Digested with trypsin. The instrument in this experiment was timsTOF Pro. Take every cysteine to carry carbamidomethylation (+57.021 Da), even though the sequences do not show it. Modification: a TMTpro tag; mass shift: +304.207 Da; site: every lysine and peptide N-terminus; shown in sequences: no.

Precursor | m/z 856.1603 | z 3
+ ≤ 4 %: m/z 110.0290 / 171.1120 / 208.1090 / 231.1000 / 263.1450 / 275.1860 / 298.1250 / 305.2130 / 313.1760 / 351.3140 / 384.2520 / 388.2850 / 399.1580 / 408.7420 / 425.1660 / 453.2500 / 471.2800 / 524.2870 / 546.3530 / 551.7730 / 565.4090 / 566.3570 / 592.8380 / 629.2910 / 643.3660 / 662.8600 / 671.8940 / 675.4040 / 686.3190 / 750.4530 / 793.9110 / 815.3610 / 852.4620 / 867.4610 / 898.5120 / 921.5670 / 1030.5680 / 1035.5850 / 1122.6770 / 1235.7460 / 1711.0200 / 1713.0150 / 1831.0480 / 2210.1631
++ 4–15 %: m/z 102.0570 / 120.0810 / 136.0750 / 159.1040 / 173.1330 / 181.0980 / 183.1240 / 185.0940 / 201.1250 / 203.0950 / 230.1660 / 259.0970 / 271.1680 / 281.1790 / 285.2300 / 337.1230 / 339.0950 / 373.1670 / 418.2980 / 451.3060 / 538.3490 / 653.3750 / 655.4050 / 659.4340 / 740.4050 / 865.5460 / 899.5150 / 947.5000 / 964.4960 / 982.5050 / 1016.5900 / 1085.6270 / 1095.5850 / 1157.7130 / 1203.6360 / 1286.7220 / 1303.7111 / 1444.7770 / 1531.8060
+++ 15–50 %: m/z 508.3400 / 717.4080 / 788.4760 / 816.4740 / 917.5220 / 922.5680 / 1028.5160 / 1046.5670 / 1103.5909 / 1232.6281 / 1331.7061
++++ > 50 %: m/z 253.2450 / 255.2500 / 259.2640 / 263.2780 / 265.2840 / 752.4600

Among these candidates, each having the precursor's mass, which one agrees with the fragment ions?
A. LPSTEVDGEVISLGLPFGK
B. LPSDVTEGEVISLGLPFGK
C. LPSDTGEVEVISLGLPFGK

B
How many b and y ions match? 14 for A, 17 for B and 14 for C.

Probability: 99%
Assignments: 120.0810 [imm F] | 305.2130 [tag ion] | 418.2980 [b1] | 508.3400 [y2] | 655.4050 [y3] | 717.4080 [b4] | 752.4600 [y4] | 816.4740 [b5] | 865.5460 [y5] | 899.5150 [b6-H2O] | 917.5220 [b6] | 922.5680 [y6] | 1046.5670 [b7] | 1103.5909 [b8] | 1122.6770 [y8] | 1232.6281 [b9] | 1235.7460 [y9] | 1331.7061 [b10] | 1444.7770 [b11] | 1531.8060 [b12]
Probably co-isolated: LQLELDSVTGLLNQSDSK (3+, m/z 856.82): 538.3490 [y2] | 546.3530 [b2] | 653.3750 [y3] | 659.4340 [b3] | 740.4050 [y4] | 788.4760 [b4] | 982.5050 [y6] | 1016.5900 [b6]